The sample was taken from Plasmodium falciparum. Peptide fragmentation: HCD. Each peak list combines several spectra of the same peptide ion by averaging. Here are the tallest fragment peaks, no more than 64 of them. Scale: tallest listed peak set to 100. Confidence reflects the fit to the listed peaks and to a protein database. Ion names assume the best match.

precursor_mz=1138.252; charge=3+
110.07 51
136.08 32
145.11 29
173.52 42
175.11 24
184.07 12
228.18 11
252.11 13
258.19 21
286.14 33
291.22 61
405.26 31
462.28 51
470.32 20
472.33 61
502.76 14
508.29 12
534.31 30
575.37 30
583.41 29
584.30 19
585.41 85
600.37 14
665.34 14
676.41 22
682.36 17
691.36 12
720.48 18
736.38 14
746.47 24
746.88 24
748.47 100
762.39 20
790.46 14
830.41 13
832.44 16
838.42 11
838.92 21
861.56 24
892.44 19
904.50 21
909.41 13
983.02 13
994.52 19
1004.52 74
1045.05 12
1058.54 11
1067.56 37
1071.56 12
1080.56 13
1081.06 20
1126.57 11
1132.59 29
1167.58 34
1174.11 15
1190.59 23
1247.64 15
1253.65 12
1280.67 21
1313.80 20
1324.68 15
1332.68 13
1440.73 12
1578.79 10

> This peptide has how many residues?
A total of 26 residues.

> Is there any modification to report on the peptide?
Yes, the following: an iTRAQ 4-plex tag on the N-terminus and an iTRAQ 4-plex tag on K26.

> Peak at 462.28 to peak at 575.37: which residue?
The gap equals 113.09 and corresponds to leucine or isoleucine (L/I), which has a residue mass of 113.08.

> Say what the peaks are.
{"y1": 291.22, "y3": 462.28, "y4": 575.37, "y5": 676.41, "y6": 790.46, "y7": 904.50, "y8": 1067.56, "y9": 1253.65, "y10": 1324.68, "y13++": 838.92, "b1": 258.19, "b2": 405.26, "b3": 534.31, "b5": 762.39, "b7": 1004.52, "b8": 1167.58, "b9": 1280.67, "b15++": 994.52, "b16++": 1045.05, "b17++": 1080.56, "y13-NH3++": 830.41, "y17-NH3++": 1058.54, "b17-H2O++": 1071.56, "internal HN": 252.11, "imm. H": 110.07, "imm. Y": 136.08, "cleaved tag": 145.11, "b17++ isotope": 1081.06}

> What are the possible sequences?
{"[+144.1021]-LFENNELYITELLHNTAWYNNTLGNK[+144.1021]": "99%"}

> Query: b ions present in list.
b1, b2, b3, b5, b7, b8, b9, b15, b16 and b17.

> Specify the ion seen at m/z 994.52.
m/z 994.52 is identified as b15++, representing the first 15 residues (LFENNELYITELLHN), charge 2+.